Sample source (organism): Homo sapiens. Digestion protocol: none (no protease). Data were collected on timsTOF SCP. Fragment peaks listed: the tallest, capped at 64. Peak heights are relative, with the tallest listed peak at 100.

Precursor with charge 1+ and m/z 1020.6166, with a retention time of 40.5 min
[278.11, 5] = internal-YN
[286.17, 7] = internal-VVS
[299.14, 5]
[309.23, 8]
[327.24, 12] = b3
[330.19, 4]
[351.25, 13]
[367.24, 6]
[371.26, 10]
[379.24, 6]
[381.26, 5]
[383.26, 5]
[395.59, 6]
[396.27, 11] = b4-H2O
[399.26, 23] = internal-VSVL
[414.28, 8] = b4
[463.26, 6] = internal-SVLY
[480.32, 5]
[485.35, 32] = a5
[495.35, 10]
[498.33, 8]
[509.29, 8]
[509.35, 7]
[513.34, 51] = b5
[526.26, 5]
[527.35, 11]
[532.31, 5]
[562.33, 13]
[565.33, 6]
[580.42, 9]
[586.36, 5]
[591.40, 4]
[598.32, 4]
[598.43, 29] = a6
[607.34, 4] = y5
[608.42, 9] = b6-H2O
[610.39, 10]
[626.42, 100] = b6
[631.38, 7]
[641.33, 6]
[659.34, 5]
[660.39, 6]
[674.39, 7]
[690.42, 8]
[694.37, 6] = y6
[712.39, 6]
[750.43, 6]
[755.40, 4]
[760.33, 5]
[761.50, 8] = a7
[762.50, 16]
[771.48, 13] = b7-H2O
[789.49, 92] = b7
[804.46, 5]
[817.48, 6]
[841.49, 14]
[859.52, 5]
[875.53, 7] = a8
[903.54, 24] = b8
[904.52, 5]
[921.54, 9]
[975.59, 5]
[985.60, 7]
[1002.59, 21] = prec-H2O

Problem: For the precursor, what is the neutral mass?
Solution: Applying (m/z − 1.00728) × 1 yields 1019.609 Da.

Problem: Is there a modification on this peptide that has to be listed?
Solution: No.

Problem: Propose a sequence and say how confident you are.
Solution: KVVSVLYNV (confidence 99%)

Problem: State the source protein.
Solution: V-set domain-containing T-cell activation inhibitor 1 (VTCN1, Q7Z7D3), residues 209 to 217.

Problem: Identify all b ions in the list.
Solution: b3, b4, b5, b6, b7 and b8.